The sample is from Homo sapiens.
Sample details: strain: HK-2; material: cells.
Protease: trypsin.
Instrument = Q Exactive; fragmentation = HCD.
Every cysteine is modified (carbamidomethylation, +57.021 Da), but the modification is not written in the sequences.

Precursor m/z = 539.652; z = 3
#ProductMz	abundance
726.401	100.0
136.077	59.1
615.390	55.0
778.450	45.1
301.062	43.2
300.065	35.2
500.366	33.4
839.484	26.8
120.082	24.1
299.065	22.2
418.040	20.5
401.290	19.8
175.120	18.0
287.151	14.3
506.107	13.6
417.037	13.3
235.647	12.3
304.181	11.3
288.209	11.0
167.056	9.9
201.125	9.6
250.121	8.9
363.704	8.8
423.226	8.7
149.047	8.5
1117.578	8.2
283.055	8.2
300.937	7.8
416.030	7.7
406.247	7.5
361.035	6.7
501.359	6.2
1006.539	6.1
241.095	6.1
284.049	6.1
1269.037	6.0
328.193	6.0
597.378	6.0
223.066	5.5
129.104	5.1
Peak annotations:
175.120,y1 +R
288.209,y2 +I
401.290,y3 +L
500.366,y4 +V
615.390,y5 +D
778.450,y6 +Y
304.181,b2 +FR
726.401,b6
363.704,b6^2
839.484,b7 +I
1117.578,b9 +YD
597.378,y5-H2O
287.151,b2-NH3
423.226,int PPLD
120.082,Imm-F
136.077,Imm-Y
ID: FRPPLDIYDVLIR
Certainty: 99%
Other candidates: none
Modified residues: none | Elemental formula: C77H121N19O19 | Theoretical neutral mass: 1615.9086 Da | Intensity explained: 61% | Backbone bonds with an ion: 8 of 12 | Source protein: Nucleolar protein 6 (NOL6, Q9H6R4) | Organism: Homo sapiens | Measured neutral mass: 1615.934 Da | Peptide ends: one end was not made by the enzyme | Residues whose order the peaks leave open: F1-R2, P3-D6